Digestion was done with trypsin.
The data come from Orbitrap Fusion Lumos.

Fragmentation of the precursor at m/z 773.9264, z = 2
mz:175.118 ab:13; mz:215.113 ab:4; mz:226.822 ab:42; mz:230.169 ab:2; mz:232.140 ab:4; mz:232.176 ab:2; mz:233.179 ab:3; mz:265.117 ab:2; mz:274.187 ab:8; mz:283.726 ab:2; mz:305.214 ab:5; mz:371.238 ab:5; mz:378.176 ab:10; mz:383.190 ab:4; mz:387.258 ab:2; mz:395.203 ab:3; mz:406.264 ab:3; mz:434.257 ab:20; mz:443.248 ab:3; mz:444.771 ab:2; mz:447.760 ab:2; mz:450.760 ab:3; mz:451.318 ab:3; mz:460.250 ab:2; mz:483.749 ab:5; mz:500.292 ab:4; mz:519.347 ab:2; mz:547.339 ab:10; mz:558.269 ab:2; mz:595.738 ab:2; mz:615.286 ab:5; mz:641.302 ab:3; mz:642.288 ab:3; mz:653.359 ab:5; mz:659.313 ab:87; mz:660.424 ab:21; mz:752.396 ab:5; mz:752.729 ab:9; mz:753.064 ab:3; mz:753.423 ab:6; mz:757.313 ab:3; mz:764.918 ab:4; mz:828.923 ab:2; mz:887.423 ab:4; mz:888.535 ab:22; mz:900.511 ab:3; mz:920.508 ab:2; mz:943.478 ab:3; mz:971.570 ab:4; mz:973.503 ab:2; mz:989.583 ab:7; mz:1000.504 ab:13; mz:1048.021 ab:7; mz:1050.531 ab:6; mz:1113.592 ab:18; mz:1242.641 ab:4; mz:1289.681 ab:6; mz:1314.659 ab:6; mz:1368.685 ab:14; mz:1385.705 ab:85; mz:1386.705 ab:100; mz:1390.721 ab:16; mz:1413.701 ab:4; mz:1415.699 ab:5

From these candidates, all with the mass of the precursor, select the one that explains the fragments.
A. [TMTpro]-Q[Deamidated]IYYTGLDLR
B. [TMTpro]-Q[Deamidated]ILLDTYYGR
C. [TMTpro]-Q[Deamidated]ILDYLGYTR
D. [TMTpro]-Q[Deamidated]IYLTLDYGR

Pick B, [TMTpro]-Q[Deamidated]ILLDTYYGR.

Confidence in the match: 99%
Explained peaks:
659.313,y5
888.535,b5
660.424,b3
434.257,b1
1113.592,y9
175.118,y1
1000.504,y8
547.339,b2
378.176,y3-NH3
989.583,b6
305.214,intact tag
887.423,y7
764.918,p-H2O^2+
971.570,b6-H2O
232.140,y2
215.113,y2-NH3
641.302,y5-H2O
406.264,a1
757.313,y6-NH3
395.203,y3
642.288,y5-NH3
443.248,int LLDT
519.347,a2
558.269,y4